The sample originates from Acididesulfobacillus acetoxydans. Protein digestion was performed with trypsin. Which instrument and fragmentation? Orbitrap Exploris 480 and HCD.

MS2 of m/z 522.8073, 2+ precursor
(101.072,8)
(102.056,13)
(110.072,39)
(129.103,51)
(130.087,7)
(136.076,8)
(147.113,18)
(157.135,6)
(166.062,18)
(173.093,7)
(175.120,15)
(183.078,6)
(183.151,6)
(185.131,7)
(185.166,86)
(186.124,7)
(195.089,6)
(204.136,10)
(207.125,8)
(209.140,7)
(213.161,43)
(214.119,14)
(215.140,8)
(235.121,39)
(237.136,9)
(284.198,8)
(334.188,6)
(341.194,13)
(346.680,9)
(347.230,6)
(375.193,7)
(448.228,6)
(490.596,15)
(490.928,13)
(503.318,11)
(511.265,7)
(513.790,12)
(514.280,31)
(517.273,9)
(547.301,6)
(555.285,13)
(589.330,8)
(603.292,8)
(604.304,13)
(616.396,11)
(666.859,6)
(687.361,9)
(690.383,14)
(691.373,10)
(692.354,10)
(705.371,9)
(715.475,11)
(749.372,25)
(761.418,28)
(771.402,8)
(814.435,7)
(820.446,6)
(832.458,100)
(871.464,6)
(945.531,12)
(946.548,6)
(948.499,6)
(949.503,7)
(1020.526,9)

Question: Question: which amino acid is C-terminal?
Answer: K, lysine.

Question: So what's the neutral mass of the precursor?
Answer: The expression (m/z − 1.00728) × 2 evaluates to 1043.600 Da.

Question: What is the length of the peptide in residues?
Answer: A total of 10 residues.

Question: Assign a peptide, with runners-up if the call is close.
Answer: VLAATNQSLK
Conf.: high

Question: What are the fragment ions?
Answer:
* 101.072 = immonium Q
* 129.103 = y_1-H2O
* 130.087 = y_1-NH3
* 147.113 = y_1
* 185.166 = a_2
* 213.161 = b_2
* 284.198 = b_3
* 347.230 = y_3
* 589.330 = y_5
* 690.383 = y_6
* 761.418 = y_7
* 814.435 = y_8-H2O
* 832.458 = y_8
* 945.531 = y_9

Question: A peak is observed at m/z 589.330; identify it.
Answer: The peak at m/z 589.330 comes from y_5, that is, the last 5 residues (NQSLK), charge 1+.

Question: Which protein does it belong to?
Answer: DNA-binding transcriptional regulator NtrC (DEACI_1548, A0A8S0Y349), residues 279 to 288.

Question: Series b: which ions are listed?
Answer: b2 and b3.

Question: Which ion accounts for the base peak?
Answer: The ion y_8 gives the peak at m/z 832.458; it corresponds to the last 8 residues (AATNQSLK), charge 1+.